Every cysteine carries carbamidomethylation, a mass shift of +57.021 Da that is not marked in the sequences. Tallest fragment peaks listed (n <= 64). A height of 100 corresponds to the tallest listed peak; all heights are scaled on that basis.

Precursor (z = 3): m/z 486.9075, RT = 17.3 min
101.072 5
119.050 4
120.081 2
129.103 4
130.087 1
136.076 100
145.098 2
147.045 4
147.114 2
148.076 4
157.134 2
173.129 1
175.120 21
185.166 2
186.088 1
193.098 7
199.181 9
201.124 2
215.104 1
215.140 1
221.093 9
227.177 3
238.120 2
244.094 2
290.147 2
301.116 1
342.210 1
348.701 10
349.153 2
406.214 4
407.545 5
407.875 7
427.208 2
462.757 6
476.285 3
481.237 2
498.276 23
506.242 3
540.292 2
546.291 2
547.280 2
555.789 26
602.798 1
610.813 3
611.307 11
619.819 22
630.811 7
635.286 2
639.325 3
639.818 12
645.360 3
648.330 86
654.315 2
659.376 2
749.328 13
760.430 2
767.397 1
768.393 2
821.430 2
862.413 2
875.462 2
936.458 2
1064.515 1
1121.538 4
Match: YGQDALDRLHDR (very strong)
PTMs: none; Elemental formula: C61H95N21O21; Calculated mass: 1457.7011 Da; Intensity explained: 76%; Backbone bonds with an ion: 11 of 11; Observed mass: 1457.701 Da; Order taken from the database: none
Assigned peaks:
  175.120 y1
  290.147 y2
  427.208 y3
  540.292 y4
  348.701 y5 2+
  406.214 y6 2+
  462.757 y7 2+
  498.276 y8 2+
  555.789 y9 2+
  619.819 y10 2+
  648.330 y11 2+
  221.093 b2
  349.153 b3
  547.280 y9-NH3 2+
  610.813 y10-H2O 2+
  611.307 y10-NH3 2+
  639.325 y11-H2O 2+
  639.818 y11-NH3 2+
  193.098 a2
  481.237 p-NH3 3+
  186.088 GQ internal
  244.094 QD internal
  301.116 GQD internal
  101.072 immonium Q
  136.076 immonium Y

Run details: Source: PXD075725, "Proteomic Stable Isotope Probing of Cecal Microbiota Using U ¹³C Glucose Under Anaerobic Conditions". Sample conditions: organism: mouse cecal microbiota; treatment: 100% U-13C glucose labelling; medium: deoxygenated M9 medium with 0.3 g/L sodium thioglycolate; setting: anaerobic incubation. Protein cleavage by trypsin. Instrument: Orbitrap Fusion Lumos (fragmentation by HCD).